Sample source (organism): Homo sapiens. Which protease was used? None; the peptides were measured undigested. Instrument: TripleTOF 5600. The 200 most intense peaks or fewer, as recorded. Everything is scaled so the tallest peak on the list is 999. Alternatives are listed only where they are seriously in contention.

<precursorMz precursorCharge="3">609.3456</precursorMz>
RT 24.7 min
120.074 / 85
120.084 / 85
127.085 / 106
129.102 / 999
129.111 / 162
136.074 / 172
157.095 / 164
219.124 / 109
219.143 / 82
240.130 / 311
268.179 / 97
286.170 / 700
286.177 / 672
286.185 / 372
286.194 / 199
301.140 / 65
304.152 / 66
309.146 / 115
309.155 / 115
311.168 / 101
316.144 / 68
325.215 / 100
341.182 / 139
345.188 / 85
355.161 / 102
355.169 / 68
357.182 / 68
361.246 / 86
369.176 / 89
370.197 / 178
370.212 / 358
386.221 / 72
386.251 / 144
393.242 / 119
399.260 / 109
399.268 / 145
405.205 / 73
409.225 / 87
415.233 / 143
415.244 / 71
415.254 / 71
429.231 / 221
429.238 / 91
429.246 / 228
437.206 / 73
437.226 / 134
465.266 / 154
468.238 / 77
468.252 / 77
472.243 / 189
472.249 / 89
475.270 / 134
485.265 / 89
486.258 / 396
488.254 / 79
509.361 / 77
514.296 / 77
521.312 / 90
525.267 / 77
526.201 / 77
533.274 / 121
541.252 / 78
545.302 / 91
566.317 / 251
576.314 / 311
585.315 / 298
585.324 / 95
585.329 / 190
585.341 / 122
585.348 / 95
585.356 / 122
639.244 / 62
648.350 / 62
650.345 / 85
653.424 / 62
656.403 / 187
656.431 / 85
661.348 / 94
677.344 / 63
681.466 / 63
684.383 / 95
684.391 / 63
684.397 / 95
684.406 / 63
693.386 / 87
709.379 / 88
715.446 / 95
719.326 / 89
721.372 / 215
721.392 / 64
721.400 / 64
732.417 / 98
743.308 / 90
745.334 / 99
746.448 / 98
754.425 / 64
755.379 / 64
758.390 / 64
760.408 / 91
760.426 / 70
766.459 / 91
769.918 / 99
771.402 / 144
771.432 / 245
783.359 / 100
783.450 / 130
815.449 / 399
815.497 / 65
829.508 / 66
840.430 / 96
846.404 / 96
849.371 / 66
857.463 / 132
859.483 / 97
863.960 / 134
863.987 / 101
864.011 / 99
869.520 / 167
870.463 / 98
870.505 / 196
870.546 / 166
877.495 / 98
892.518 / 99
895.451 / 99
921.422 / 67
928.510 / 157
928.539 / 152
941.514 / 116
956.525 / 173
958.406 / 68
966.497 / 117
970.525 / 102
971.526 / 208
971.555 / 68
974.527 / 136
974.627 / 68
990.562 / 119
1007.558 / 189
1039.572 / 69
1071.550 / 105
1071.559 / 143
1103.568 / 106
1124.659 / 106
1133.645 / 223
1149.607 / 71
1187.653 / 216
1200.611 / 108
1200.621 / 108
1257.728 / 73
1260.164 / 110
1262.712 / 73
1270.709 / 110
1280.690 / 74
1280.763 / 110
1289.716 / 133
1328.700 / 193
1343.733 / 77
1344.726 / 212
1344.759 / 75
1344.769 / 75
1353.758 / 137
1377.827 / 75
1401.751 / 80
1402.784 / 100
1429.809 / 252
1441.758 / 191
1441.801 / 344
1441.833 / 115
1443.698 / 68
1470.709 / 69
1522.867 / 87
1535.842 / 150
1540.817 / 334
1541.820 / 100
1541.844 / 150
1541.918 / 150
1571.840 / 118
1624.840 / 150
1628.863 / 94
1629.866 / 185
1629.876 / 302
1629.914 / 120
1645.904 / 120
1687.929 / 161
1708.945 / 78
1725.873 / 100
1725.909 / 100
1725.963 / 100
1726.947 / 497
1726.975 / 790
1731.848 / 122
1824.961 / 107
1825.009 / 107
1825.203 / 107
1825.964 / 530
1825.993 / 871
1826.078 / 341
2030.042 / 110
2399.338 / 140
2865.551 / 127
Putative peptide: VPSGKIM[Oxidation]QVVDEKLPGL (0.99)
Modifications: oxidation on M7
Chemical formula: C81H140N20O25S
Intensity explained: 20%
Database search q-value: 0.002
Protein match: Acid ceramidase (ASAH1, Q13510)
Residues: 88-104
Measured neutral mass: 1825.015 Da
Peak identities: 286.177: y3+, 341.182: b4+, 386.221: y7++, 399.260: y4+, 429.231: b8++, 576.314: y16+++, 650.345: b12++, 656.403: y6+, 771.432: y7+, 783.450: y15-CH4SO++, 815.449: y15++, 840.430: b8-NH3+, 857.463: b8+, 863.960: y16++, 870.505: y8+, 892.518: b9-CH4SO+, 928.539: a9+, 956.525: b9+, 1522.867: b14-H2O+, 1540.817: b14+, 1541.820: b14+ isotope, 1541.844: b14+ isotope, 1629.876: y15+, 1708.945: y16-H2O+, 1726.947: y16+, 1825.993: precursor+